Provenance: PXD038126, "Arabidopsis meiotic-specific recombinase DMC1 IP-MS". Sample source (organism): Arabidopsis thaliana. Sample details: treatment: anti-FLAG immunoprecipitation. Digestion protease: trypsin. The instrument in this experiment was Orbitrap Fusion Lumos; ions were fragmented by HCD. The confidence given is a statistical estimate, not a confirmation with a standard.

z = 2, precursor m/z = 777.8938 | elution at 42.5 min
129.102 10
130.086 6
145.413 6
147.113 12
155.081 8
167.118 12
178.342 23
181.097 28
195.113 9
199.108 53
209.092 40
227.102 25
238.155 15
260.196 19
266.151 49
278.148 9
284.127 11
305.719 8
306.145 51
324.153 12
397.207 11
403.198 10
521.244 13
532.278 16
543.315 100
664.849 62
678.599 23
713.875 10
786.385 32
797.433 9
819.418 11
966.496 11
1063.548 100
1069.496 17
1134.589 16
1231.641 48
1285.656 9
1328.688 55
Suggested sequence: EPPPAPFFEPGELK, 99%
Formula: C75H107N15O21
Theoretical neutral mass: 1553.7766 Da
Precursor error: -2.3 ppm
Share of listed intensity explained: 80%
Bonds covered: 9 of 13
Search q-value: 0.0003
Protein match: Probable aquaporin PIP1-5 (PIP1-5, Q8LAA6)
Matched peaks: [(147.113, "y1"), (260.196, "y2"), (543.315, "y5"), (819.418, "y7"), (966.496, "y8"), (1063.548, "y9"), (532.278, "y9^2"), (1134.589, "y10"), (1231.641, "y11"), (1328.688, "y12"), (664.849, "y12^2"), (227.102, "b2"), (324.153, "b3"), (129.102, "y1-18"), (130.086, "y1-17"), (209.092, "b2-18"), (306.145, "b3-18"), (403.198, "b4-18"), (199.108, "a2"), (155.081, "int(PG)"), (167.118, "int(PP-28)"), (195.113, "int(PP)"), (266.151, "int(PPA)"), (284.127, "int(EPG)"), (397.207, "int(PGEL)"), (521.244, "int(PFFE)")]